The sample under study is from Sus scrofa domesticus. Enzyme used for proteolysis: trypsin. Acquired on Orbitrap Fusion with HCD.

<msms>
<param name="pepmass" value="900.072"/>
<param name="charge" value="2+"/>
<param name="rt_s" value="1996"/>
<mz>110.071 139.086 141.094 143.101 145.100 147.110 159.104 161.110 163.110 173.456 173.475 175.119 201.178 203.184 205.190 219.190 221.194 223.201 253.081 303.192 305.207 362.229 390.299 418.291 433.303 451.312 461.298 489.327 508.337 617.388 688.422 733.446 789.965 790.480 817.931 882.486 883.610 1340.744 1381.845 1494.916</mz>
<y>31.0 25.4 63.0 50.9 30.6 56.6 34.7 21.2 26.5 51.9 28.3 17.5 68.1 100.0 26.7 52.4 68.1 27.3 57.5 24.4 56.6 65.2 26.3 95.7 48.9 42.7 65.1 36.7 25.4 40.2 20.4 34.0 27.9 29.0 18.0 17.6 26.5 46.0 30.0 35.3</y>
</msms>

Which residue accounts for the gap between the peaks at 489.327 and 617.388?
The residue mass of glutamine (Q) is 128.059, which matches the gap of 128.061.

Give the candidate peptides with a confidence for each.
(+304.21)-IAQAVEK(+304.21)K(+304.21)
Reliability: firm, 99%
Lower-ranked matches: none in contention

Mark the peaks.
y(1) at 451.312 | y(2) at 883.610 | y(7) at 1381.845 | b(1) at 418.291 | b(2) at 489.327 | b(3) at 617.388 | b(4) at 688.422 | y(1)-H2O at 433.303 | a(1) at 390.299 | tag ion at 305.207

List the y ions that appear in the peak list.
y1, y2 and y7.